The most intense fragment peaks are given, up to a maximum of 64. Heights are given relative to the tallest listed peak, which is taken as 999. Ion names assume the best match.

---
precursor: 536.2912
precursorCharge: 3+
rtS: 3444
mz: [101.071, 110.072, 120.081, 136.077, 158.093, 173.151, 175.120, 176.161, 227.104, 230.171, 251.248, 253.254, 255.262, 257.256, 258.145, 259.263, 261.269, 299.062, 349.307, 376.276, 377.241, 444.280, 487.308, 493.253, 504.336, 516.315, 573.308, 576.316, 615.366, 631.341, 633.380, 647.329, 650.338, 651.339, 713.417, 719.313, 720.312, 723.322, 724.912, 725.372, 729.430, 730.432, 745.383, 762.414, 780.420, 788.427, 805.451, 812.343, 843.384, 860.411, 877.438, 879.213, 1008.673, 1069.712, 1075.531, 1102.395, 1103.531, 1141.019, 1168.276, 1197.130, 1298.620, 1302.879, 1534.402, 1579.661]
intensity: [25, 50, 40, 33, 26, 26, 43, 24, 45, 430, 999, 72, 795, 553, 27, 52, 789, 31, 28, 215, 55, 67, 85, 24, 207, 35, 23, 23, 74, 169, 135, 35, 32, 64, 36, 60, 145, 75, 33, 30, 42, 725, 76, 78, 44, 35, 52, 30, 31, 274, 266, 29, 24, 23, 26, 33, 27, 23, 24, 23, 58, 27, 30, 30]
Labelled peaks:
101.071	Imm-Q
120.081	Imm-F
230.171	tag ion
376.276	y1
377.241	b1
487.308	y2-NH3
504.336	y2
516.315	b2-NH3
615.366	y3-H2O
631.341	b3-NH3
633.380	y3
730.432	y4
745.383	b4-NH3
762.414	b4
860.411	b5-NH3
877.438	b5
1103.531	b7
Top candidate: [TMT6plex]-FRDNDPEQK[TMT6plex]
Confidence: high, 99%
Could also be: none
Modified residues: a TMT 6/10/11-plex tag on the N-terminus and a TMT 6/10/11-plex tag on K9
Elemental formula: C64[13C]8H113N17[15N]2O22
Precursor error: +0.1 ppm
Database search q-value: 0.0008
Neutral mass: 1605.852 Da
Stretches of unproven order: R2-N4

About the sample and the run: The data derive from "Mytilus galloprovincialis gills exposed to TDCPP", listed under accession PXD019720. The sample was prepared from Mytilus galloprovincialis. Experimental condition: run type: fraction series; material: gills; mixed conditions: control, solvent control (acetone) and TDCPP 10 µg/L at 7 and 28 days; extract: high pH reversed-phase peptide fraction; fraction: fraction 3. Proteolysis: trypsin. The experiment used LTQ Orbitrap Elite as its mass spectrometer.